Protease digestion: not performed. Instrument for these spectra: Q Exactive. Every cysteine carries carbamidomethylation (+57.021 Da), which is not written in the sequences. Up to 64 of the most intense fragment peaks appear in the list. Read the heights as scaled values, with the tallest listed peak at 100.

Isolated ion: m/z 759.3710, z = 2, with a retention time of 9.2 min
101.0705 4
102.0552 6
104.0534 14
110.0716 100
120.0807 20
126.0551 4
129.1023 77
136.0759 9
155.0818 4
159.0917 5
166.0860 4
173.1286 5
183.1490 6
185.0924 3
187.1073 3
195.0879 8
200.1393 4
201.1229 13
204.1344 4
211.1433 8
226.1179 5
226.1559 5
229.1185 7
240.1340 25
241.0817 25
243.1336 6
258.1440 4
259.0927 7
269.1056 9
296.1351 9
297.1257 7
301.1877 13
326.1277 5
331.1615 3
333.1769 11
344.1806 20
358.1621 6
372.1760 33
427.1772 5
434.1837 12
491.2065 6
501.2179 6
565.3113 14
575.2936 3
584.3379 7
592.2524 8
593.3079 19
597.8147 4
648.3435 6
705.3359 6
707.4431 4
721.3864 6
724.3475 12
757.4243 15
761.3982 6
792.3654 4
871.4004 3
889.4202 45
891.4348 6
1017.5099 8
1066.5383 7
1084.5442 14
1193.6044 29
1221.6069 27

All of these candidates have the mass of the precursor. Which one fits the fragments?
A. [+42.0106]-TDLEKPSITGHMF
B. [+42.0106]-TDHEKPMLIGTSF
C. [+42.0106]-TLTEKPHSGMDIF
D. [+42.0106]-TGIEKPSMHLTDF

A, [+42.0106]-TDLEKPSITGHMF. How many b and y ions does each candidate match? 14 for A, 2 for B, 1 for C and 1 for D.

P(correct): 99%
Peak annotations:
  102.0552 Imm-E
  104.0534 Imm-M
  110.0716 Imm-H
  120.0807 Imm-F
  166.0860 y1
  173.1286 int. SI-CO
  185.0924 int. PS
  195.0879 int. GH
  201.1229 int. SI
  226.1559 int. KP
  229.1185 int. DL
  240.1340 int. EK-H2O
  241.0817 b2-H2O
  243.1336 int. LE
  258.1440 int. EK
  259.0927 b2
  269.1056 int. HM
  296.1351 int. TGH
  297.1257 y2
  326.1277 int. GHM
  344.1806 a3
  358.1621 int. DLE
  372.1760 b3
  427.1772 int. TGHM
  434.1837 y3
  491.2065 y4
  501.2179 b4
  592.2524 y5
  705.3359 y6
  792.3654 y7
  871.4004 y8-H2O
  889.4202 y8
  1017.5099 y9
  1066.5383 b10-H2O
  1084.5442 b10
  1193.6044 a11
  1221.6069 b11